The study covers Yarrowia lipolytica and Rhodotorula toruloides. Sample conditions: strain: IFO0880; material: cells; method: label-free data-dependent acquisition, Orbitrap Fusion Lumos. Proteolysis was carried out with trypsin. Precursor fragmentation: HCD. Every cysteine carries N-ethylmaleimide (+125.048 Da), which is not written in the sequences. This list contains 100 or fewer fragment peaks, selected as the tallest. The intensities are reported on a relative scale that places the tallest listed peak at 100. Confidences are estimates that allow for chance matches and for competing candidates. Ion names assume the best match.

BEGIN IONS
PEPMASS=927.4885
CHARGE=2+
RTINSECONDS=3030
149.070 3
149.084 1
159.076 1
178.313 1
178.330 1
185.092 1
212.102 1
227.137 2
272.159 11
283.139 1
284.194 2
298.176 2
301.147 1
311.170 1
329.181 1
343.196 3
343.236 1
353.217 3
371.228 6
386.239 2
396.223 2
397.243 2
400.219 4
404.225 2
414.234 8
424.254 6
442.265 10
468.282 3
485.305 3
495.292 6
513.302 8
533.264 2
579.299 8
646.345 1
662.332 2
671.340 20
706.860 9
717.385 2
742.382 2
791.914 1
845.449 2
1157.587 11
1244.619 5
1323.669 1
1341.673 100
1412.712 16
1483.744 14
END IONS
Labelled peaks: y4 (404.23), y5 +E (533.26), y6 +I (646.35), y7 +A (717.39), y8 +Q (845.45), y11 +PSQ (1157.59), y11++ (579.30), y12 +S (1244.62), y13 +P (1341.67), y13++ (671.34), y14 +A (1412.71), y14++ (706.86), y15 +A (1483.74), y15++ (742.38), y16++ +V (791.91), b2 +SA (159.08), b3 +L (272.16), b4 +V (371.23), b5 +A (442.27), b6 +A (513.30), y13-H2O (1323.67), y13-H2O++ (662.33), b4-H2O (353.22), b5-H2O (424.25), b6-H2O (495.29), a4 (343.24), a6 (485.31), int(PS) (185.09), int(ALV) (284.19)
Matches:
#1 SALVAAPSPSQQAIEASAR (0.99)
PTMs: none; Elemental formula: C78H132N24O28; Observed mass: 1852.962 Da; Cleavage: one end was not made by the enzyme